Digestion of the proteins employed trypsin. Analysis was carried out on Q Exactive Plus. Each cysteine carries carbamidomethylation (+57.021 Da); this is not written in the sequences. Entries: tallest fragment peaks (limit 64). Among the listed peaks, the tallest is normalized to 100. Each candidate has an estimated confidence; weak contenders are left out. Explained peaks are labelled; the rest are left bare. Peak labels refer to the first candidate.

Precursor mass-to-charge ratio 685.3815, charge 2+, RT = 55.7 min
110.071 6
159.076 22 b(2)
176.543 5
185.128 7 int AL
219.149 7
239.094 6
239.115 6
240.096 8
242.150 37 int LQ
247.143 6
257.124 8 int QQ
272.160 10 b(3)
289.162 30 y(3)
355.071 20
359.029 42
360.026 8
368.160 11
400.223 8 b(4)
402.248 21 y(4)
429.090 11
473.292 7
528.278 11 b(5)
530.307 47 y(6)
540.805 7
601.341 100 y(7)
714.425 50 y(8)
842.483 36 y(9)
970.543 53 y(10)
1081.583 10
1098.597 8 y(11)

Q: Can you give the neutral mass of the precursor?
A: Result 1368.748 Da; calc: (m/z − 1.00728) × 2.

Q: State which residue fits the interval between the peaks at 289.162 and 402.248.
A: Measured gap 113.086 versus residue mass 113.084: a match to leucine or isoleucine (L/I).

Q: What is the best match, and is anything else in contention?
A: SALQQQIAGAIGGR (prob. 0.99)